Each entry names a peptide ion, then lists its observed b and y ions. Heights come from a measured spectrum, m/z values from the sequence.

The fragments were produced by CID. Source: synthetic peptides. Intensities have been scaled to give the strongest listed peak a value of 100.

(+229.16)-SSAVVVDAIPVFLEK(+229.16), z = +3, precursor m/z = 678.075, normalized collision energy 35
376.2757 24 y(1)
383.2390 2 y(4)++
475.2714 2 b(3)
481.2996 67 y(6)++
505.3183 38 y(2)
537.8417 6 y(7)++
573.3602 2 y(8)++
574.3398 21 b(4)
618.4024 18 y(3)
765.4708 28 y(4)
772.4766 3 b(6)
864.5392 2 y(5)
887.5035 5 b(7)
958.5406 28 b(8)
961.5920 100 y(6)
1071.6248 62 b(9)
1074.6760 1 y(7)
1267.7460 1 b(11)

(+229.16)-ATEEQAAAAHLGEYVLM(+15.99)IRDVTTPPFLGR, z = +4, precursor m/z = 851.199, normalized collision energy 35
301.2073 2 b(1)
343.7029 4 y(6)++
402.2550 2 b(2)
457.9296 2 y(12)+++
492.2929 2 y(4)
506.9414 2 y(13)+++
531.2976 8 b(3)
577.6589 2 y(15)+++
589.3456 4 y(5)
605.3067 42 b(10)++
629.8488 4 y(11)++
632.0134 2 y(16)+++
660.3402 6 b(4)
661.8488 31 b(11)++
675.0275 2 y(17)+++
686.3984 12 y(6)
690.3595 10 b(12)++
694.0347 2 y(18)+++
731.7294 2 y(19)+++
754.8807 17 b(13)++
767.4017 8 b(19)+++
777.4157 27 y(20)+++
787.4461 10 y(7)
788.3987 15 b(5)
801.0947 15 y(21)+++
805.7440 12 b(20)+++
816.4505 8 y(14)++
824.7738 29 y(22)+++
836.4124 21 b(14)++
838.7668 13 b(21)+++
859.4359 6 b(6)
865.9847 2 y(15)++
872.4494 8 b(22)+++
885.9467 6 b(15)++
888.4938 4 y(8)
906.1320 4 b(23)+++
914.8181 6 y(25)+++
930.4730 12 b(7)
938.4829 6 b(24)+++
942.4886 8 b(16)++
947.5164 10 y(16)++
957.8322 4 y(26)+++
970.8338 6 b(25)+++
987.5622 10 y(9)
1001.5101 15 b(8)
1012.0377 10 y(17)++
1016.0063 4 b(17)++
1019.8566 6 b(26)+++
1034.5291 8 y(28)+++
1040.5485 100 y(18)++
1057.5513 4 b(27)+++
1072.5472 38 b(9)
1076.5585 6 b(28)+++
1097.0905 40 y(19)++
1102.5891 4 y(10)
1165.6199 37 y(20)++
1201.1384 10 y(21)++
1236.6570 8 y(22)++
1272.1755 4 y(23)++
1308.1705 2 b(22)++
1358.6943 4 b(23)++

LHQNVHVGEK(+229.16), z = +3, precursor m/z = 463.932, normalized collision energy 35
190.1080 1 b(3)++
251.1503 33 b(2)
253.1628 1 y(2)++
331.2077 9 y(4)++
365.1932 34 b(6)++
376.2757 9 y(1)
379.2088 4 b(3)
399.7372 12 y(5)++
414.7274 32 b(7)++
443.2381 19 b(8)++
449.2714 7 y(6)++
493.2518 2 b(4)
505.3183 9 y(2)
506.2929 15 y(7)++
507.7594 6 b(9)++
562.3398 100 y(3)
570.3221 77 y(8)++
592.3202 8 b(5)
638.8516 7 y(9)++
661.4082 21 y(4)
729.3791 9 b(6)
798.4671 2 y(5)

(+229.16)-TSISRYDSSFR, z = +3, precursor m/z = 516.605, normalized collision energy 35
175.1190 12 y(1)
248.6293 6 y(4)++
322.1874 3 y(2)
331.2179 4 b(1)
387.7372 39 b(5)++
409.2194 8 y(3)
418.2499 17 b(2)
465.7250 4 y(7)++
469.2689 7 b(6)++
496.2514 100 y(4)
509.2411 9 y(8)++
526.7823 93 b(7)++
531.3340 19 b(3)
570.2983 11 b(8)++
609.2991 12 y(10)++
611.2784 37 y(5)
613.8144 45 b(9)++
618.3660 9 b(4)
687.3486 66 b(10)++
774.4671 20 b(5)
1226.6215 1 b(9)

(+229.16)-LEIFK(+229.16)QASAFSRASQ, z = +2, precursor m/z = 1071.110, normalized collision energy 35
343.2543 5 b(1)
461.2467 1 y(4)
472.2969 26 b(2)
548.2787 5 y(5)
585.3809 17 b(3)
644.9051 4 b(7)++
688.4211 8 b(8)++
695.3471 11 y(6)
705.3885 7 y(11)++
723.9397 9 b(9)++
732.4493 12 b(4)
766.3842 10 y(7)
778.9228 6 y(12)++
797.4739 16 b(10)++
835.4648 33 y(13)++
840.9899 27 b(11)++
853.4163 20 y(8)
899.9861 16 y(14)++
919.0405 49 b(12)++
924.4534 28 y(9)
954.5590 23 b(13)++
998.0750 100 b(14)++
1052.5120 21 y(10)
1089.7073 16 b(5)
1217.7659 20 b(6)
1288.8030 17 b(7)
1375.8350 11 b(8)
1409.7699 17 y(11)
1446.8721 9 b(9)
1556.8383 18 y(12)
1593.9404 9 b(10)
1669.9224 13 y(13)
1680.9725 2 b(11)
1798.9650 11 y(14)

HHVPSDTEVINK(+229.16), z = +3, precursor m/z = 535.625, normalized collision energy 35
245.6630 1 y(2)++
275.1251 2 b(2)
302.2050 17 y(3)++
351.7392 6 y(4)++
374.1935 3 b(3)
376.2757 23 y(1)
387.6801 1 b(7)++
416.2605 1 y(5)++
452.2014 20 b(8)++
490.3187 100 y(2)
501.7356 84 b(9)++
524.2978 6 y(7)++
558.2783 97 b(5)
567.8138 2 y(8)++
603.4027 38 y(3)
615.2991 34 b(11)++
616.3402 16 y(9)++
665.8744 1 y(10)++
673.3052 2 b(6)
702.4711 4 y(4)
774.3529 1 b(7)
903.3955 15 b(8)
1002.4639 21 b(9)

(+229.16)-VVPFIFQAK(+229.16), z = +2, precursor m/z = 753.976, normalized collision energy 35
329.2386 35 b(1)
376.2757 13 y(1)
428.3070 48 b(2)
447.3128 10 y(2)
525.3598 1 b(3)
540.3262 3 y(7)++
575.3714 7 y(3)
589.8604 4 y(8)++
672.4282 8 b(4)
722.4398 24 y(4)
785.5123 10 b(5)
835.5239 7 y(5)
932.5807 4 b(6)
982.5923 4 y(6)
1060.6393 6 b(7)
1079.6451 100 y(7)
1131.6764 7 b(8)
1178.7135 22 y(8)

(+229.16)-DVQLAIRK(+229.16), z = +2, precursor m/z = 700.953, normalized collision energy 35
345.1971 8 b(1)
376.2757 16 y(1)
444.2656 3 b(2)
479.3240 1 y(6)++
513.3189 3 b(7)++
528.8582 100 y(7)++
532.3768 2 y(2)
572.3242 6 b(3)
645.4609 3 y(3)
685.4082 8 b(4)
716.4980 4 y(4)
756.4453 5 b(5)
829.5821 4 y(5)
869.5294 3 b(6)
957.6407 6 y(6)
1025.6305 9 b(7)
1056.7091 8 y(7)

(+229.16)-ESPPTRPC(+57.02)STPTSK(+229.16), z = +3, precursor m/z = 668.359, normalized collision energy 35
331.2077 15 y(4)++
359.2128 27 b(1)
376.2757 6 y(1)
381.7316 1 y(5)++
446.2448 31 b(2)
449.2532 25 b(6)++
463.3078 10 y(2)
543.2976 2 b(3)
553.7893 9 y(8)++
564.3555 7 y(3)
577.7949 2 b(8)++
621.3109 7 b(9)++
640.3503 3 b(4)
661.4082 33 y(4)
730.8901 6 y(11)++
741.3980 8 b(5)
762.4559 10 y(5)
770.8850 8 b(12)++
779.4164 39 y(12)++
814.4010 9 b(13)++
822.9325 100 y(13)++
849.4879 9 y(6)
897.4991 2 b(6)
1009.5186 1 y(7)
1106.5713 17 y(8)
1342.6622 2 b(10)

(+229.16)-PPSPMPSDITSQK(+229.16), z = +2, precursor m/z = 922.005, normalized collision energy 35
327.2230 2 b(1)
376.2757 20 y(1)
424.2757 2 b(2)
504.3343 9 y(2)
511.3078 32 b(3)
552.8085 2 y(8)++
591.3663 25 y(3)
608.3605 2 b(4)
666.8552 1 y(10)++
692.4140 20 y(4)
710.3712 2 y(11)++
739.4010 48 b(5)
758.8976 3 y(12)++
805.4981 93 y(5)
836.4538 3 b(6)
1007.5571 3 y(7)
1038.5127 100 b(8)
1104.6099 66 y(8)
1151.5968 14 b(9)
1235.6503 6 y(9)
1252.6445 15 b(10)
1332.7031 63 y(10)
1339.6765 9 b(11)
1419.7351 11 y(11)
1467.7351 17 b(12)
1516.7878 48 y(12)

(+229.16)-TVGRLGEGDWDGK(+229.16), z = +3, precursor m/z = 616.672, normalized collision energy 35
322.2081 2 b(4)++
331.2179 2 b(1)
376.2757 2 y(1)
407.2608 1 b(6)++
430.2863 2 b(2)
433.2972 40 y(2)
471.7821 13 b(7)++
487.3078 1 b(3)
500.2929 2 b(8)++
548.3242 9 y(3)
557.8063 100 b(9)++
603.3036 1 y(9)++
708.3595 55 b(11)++
709.8649 24 y(11)++
734.4034 30 y(4)
736.8702 5 b(12)++
759.3991 4 y(12)++
849.4304 3 y(5)
906.4518 5 y(6)
1114.6053 1 b(9)

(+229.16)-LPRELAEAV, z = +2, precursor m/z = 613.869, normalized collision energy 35
189.1234 2 y(2)
343.2543 22 b(1)
363.2290 10 b(4)++
419.7710 5 b(5)++
455.2896 13 b(6)++
519.8109 100 b(7)++
555.3295 47 b(8)++
596.4081 3 b(3)
725.4507 1 b(4)
838.5348 2 b(5)
884.4836 56 y(8)
909.5719 5 b(6)
1038.6145 9 b(7)
1109.6516 4 b(8)

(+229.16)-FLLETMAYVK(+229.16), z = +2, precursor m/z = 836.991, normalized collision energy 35
376.2757 62 y(1)
377.2386 65 b(1)
475.3441 42 y(2)
490.3227 78 b(2)
603.4067 66 b(3)
638.4075 63 y(3)
709.4446 71 y(4)
732.4493 100 b(4)
840.4851 21 y(5)
941.5328 91 y(6)
964.5375 43 b(6)
1035.5746 74 b(7)
1070.5753 78 y(7)
1183.6594 63 y(8)
1198.6379 48 b(8)
1296.7435 43 y(9)
1297.7064 55 b(9)